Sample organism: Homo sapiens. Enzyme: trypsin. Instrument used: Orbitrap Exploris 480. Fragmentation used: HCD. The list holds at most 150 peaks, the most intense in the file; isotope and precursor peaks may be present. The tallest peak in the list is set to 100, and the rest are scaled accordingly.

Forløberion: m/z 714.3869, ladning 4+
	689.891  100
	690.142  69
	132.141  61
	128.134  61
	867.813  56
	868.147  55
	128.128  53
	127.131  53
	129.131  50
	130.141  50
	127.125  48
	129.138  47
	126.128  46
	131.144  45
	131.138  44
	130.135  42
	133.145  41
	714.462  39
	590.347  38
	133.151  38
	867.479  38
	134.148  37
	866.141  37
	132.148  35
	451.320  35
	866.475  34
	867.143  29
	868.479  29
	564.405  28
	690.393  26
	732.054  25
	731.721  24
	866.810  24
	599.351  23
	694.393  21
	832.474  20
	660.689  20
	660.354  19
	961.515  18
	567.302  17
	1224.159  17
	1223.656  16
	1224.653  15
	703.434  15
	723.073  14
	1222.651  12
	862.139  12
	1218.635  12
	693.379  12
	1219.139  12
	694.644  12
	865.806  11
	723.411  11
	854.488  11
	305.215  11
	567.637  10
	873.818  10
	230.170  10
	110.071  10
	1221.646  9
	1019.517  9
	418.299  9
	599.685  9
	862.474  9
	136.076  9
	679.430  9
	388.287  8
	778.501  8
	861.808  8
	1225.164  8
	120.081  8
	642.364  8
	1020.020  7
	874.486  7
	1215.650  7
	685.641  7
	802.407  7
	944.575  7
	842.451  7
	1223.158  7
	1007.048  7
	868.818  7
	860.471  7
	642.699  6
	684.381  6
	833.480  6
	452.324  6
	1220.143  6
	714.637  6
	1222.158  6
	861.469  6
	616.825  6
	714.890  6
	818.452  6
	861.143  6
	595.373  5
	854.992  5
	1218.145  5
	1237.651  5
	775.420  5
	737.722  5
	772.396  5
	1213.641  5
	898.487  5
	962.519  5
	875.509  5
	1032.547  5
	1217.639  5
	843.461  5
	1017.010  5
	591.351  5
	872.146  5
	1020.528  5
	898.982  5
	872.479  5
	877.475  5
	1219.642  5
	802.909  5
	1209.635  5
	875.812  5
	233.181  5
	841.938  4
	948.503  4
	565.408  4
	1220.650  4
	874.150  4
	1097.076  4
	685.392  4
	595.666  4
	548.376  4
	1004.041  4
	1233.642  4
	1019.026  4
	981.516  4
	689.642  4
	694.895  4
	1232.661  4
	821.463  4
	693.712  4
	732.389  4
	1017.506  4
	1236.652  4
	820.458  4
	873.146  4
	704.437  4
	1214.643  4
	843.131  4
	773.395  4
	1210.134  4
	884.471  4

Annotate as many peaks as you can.
* 451.320 = y1 +K(tmtpro)
* 564.405 = y2 +L
* 679.430 = y3 +D
* 778.501 = y4 +V
* 418.299 = b1 +(tmtpro)-L
* 590.347 = b3 +GD
* 703.434 = b4 +L
* 832.474 = b5 +E
* 961.515 = b6 +E
* 1032.547 = b7 +A
* 772.396 = b11(2+)
* 567.302 = b12(3+) +R
* 944.575 = y6-98
* 841.938 = b12-17(2+)
* 898.487 = b13-17(2+)
* 1097.076 = b17-98(2+)
* 689.891 = parent-98(4+)
* 305.215 = intact tag
* 126.128 = tag reporter
* 127.125 = tag reporter
* 127.131 = tag reporter
* 128.128 = tag reporter
* 128.134 = tag reporter
* 129.131 = tag reporter
* 129.138 = tag reporter
* 130.135 = tag reporter
* 130.141 = tag reporter
* 131.138 = tag reporter
* 131.144 = tag reporter
* 132.141 = tag reporter
* 132.148 = tag reporter
* 133.145 = tag reporter
* 133.151 = tag reporter
* 134.148 = tag reporter
* 452.324 = y1 iso1
* 565.408 = y2 iso1
* 567.637 = b12(3+) iso1
* 591.351 = b3 iso1
* 690.142 = parent-98(4+) iso1
* 690.393 = parent-98(4+) iso2
* 704.437 = b4 iso1
* 833.480 = b5 iso1
* 898.982 = b13-17(2+) iso1
* 962.519 = b6 iso1

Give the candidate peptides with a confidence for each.
- (tmtpro)-LGDLEEAPERERLPS(ph)VDLK(tmtpro): very high, 99%

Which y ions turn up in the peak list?
y1, y2, y3 and y4.

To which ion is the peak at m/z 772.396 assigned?
m/z 772.396, ion b11(2+), the first 11 residues (LGDLEEAPERE), charge 2+.

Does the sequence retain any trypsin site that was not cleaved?
Total missed: 2 (after R10 and R12).